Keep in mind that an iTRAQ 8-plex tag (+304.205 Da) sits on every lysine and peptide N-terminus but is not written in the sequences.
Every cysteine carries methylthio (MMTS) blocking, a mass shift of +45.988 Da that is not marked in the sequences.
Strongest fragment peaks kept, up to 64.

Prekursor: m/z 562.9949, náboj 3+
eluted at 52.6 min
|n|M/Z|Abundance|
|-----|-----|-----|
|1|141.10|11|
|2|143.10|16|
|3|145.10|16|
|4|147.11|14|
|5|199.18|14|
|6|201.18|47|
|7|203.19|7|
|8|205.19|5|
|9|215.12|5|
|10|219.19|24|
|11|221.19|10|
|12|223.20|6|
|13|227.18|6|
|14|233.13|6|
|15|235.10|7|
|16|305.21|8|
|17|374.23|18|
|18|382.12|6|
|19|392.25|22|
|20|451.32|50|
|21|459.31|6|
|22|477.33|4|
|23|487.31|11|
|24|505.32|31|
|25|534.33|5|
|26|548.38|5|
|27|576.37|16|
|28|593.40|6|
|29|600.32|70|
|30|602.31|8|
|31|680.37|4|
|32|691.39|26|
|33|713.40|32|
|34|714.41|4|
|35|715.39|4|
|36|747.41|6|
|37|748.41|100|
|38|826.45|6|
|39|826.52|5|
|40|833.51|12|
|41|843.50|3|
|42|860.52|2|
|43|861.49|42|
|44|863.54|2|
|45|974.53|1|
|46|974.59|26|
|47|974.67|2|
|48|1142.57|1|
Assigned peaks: 451.32 (y1); 600.32 (y2); 713.40 (y3); 392.25 (b1); 505.32 (b2); 576.37 (b3); 691.39 (b4); 748.41 (b5); 861.49 (b6); 974.59 (b7); 487.31 (b2-H2O); 843.50 (b6-H2O); 477.33 (a2); 548.38 (a3); 199.18 (internal IL-CO); 227.18 (internal IL); 305.21 (tag ion)
Putative peptide: SLADGILLCK (high, 99%)
PTMs: only the fixed ones | Calculated monoisotopic mass: 1685.9670 Da | Error: -2.4 ppm | Share of listed intensity explained: 63% | Bonds covered: 9 of 9 | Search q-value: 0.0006 | Source protein: Plastin-1 (PLS1, Q14651) | Location: 158-167 | Species: Homo sapiens | Measured neutral mass: 1685.963 Da | Order taken from the database: none

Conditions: Material from Homo sapiens was analysed. Sample conditions: strain: Calu-3; material: cells. Protein cleavage by trypsin. Acquisition was done on TripleTOF 5600.